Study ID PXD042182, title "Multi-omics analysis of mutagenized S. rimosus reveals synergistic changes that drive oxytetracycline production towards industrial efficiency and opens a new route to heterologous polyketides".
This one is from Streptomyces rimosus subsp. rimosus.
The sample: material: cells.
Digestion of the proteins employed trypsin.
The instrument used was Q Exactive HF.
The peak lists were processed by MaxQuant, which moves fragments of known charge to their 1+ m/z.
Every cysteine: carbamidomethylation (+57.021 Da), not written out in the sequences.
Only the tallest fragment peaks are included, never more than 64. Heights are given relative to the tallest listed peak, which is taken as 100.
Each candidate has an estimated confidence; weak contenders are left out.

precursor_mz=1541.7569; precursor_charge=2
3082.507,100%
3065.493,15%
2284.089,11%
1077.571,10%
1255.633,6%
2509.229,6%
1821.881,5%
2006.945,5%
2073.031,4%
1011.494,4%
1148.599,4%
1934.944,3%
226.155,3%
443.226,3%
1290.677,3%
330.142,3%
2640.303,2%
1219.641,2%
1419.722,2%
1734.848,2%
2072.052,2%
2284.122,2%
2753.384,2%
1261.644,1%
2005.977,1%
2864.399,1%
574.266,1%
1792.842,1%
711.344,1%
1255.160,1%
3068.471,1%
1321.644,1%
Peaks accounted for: 330.142 (b3), 443.226 (b4), 574.266 (b5), 711.344 (y6), 1011.494 (b9), 1077.571 (y10), 1148.599 (y11), 1219.641 (y12), 1261.644 (b11), 1290.677 (y13), 1419.722 (y14), 1734.848 (y16), 1792.842 (b15), 1821.881 (y17), 1934.944 (b17), 2005.977 (b18), 2072.052 (y19), 2284.089 (y21), 2509.229 (y23), 2640.303 (y24), 2753.384 (y25), 2864.399 (y26-NH3), 3082.507 (precursor)
Assignment: SNQLMPKPDHLSWEEAAAPGLVNSTAYR, strong, 90%
Modifications: none
Chemical formula: C135H208N38O43S
Calculated monoisotopic mass: 3081.4978 Da
Precursor error: +0.5 ppm
Bonds covered: 13 of 27
Protein: Crotonyl-CoA reductase (ccr, A0ABY3YVC1)
Location: 185-212
Protein's organism: Streptomyces rimosus
Neutral mass: 3081.499 Da
Residues whose order the peaks leave open: S1-Q3, P6-K7, P8-D9, H10-L11, W13-E14, P19-V22, N23-R28